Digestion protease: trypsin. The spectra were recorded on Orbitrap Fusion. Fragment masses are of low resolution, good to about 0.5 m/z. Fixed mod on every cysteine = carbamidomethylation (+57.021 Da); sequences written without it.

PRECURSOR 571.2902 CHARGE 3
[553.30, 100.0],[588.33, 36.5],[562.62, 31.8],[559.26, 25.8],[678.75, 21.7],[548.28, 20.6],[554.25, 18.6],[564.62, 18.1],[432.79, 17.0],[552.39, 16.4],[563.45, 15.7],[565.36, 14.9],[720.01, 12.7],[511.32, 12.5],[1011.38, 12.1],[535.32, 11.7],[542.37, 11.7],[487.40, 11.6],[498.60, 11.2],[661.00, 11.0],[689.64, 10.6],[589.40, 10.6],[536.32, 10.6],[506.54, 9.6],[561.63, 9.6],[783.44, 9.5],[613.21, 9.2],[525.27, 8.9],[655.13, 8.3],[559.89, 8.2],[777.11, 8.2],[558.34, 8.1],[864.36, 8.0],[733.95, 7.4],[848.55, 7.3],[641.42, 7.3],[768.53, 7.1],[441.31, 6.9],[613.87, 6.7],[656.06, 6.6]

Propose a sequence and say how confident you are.
ASSNEEVM[+15.9949]FLTIQVK
Estimated probability: 99%
Also possible: -

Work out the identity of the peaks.
487.40: y4, 588.33: y5, 848.55: y7, 498.60: y8(2+), 548.28: y9(2+), 864.36: b8, 432.79: b8(2+), 1011.38: b9, 506.54: b9(2+), 562.62: b10(2+), 613.21: b11(2+), 783.44: b14(2+), 768.53: y13-18(2+), 661.00: b12-18(2+), 565.36: precursor-18(3+), 589.40: y5 isotope

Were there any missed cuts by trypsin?
Zero missed sites.